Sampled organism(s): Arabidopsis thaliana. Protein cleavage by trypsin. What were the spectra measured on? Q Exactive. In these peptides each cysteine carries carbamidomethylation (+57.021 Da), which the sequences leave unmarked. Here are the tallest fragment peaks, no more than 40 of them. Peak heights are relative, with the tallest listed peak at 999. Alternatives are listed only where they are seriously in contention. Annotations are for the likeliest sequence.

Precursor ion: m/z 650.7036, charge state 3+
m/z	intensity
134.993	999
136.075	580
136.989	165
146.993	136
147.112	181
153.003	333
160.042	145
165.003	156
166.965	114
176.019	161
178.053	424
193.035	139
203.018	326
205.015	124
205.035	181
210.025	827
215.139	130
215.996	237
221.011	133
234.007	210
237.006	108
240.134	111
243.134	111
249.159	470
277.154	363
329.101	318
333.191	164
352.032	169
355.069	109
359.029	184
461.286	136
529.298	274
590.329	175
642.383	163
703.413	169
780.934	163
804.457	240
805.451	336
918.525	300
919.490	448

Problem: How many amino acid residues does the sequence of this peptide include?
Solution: 16 amino acid residues.

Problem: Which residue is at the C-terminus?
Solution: Lysine, written K.

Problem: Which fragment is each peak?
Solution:
ion	m/z
y1	147.112
y2	333.191
y3	461.286
y4	590.329
y5	703.413
y6	804.457
y7	919.490
y13²⁺	780.934
b2	277.154
b7	805.451
b8	918.525
a2	249.159
immonium Y	136.075

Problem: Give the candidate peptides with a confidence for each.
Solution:
1. YLIKTGELIDTIEKWK 99%